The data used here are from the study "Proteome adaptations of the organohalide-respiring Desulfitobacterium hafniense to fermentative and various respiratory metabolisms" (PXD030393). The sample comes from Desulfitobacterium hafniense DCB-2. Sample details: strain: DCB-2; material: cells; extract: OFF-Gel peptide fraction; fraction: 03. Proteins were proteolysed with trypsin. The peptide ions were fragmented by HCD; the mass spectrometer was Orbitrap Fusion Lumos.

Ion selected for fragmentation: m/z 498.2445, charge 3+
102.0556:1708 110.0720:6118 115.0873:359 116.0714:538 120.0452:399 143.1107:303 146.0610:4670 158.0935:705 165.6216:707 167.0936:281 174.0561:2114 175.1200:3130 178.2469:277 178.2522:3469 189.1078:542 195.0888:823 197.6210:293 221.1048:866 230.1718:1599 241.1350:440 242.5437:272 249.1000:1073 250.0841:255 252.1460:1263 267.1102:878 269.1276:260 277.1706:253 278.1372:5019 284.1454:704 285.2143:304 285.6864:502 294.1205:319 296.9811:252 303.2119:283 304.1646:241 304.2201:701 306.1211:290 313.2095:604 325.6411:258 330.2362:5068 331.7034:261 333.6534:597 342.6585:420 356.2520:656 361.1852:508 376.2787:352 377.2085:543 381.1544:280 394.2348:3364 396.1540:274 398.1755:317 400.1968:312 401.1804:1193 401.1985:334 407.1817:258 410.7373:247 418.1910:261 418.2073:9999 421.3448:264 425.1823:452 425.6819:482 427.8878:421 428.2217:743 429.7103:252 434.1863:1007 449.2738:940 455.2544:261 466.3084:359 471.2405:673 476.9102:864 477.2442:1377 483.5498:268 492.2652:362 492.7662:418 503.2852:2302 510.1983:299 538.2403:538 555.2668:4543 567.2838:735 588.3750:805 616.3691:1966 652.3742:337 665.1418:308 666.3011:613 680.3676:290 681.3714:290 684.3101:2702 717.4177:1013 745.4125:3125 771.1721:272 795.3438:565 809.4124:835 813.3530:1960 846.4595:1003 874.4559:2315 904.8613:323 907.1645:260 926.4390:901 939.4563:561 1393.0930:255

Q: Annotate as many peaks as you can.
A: y4 at 418.2073; immonium H at 110.0720; y5^2 at 278.1372; y5 at 555.2668; y1 at 175.1200; b4-CH4SO at 745.4125; y6 at 684.3101; b5-CH4SO at 874.4559; b2-CH4SO at 503.2852; b3-CH4SO at 616.3691; y7 at 813.3530; immonium E at 102.0556; tag ion at 230.1718; precursor-CH4SO^3+i at 477.2442; y4-NH3 at 401.1804; int(EH-H2O) at 249.1000; y8 at 926.4390; int(EH) at 267.1102; precursor-CH4SO^3 at 476.9102; b4 at 809.4124; int(HG) at 195.0888; b2 at 567.2838; y1-NH3 at 158.0935; y6-H2O at 666.3011; y6-H2O^2 at 333.6534; y7-H2O at 795.3438; b1 at 377.2085; y5-NH3 at 538.2403; y3 at 361.1852; y6^2 at 342.6585; a3 at 652.3742; y7-H2O^2 at 398.1755; y4-H2O at 400.1968; b3 at 680.3676; int(HG-CO) at 167.0936; int(EHGG) at 381.1544; int(EEH) at 396.1540; y7^2 at 407.1817; y2 at 304.1646

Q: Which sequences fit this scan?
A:
1. [TMT6plex]-M[Oxidation]W[Trp->Kynurenin]LEEHGGER - very likely, 90%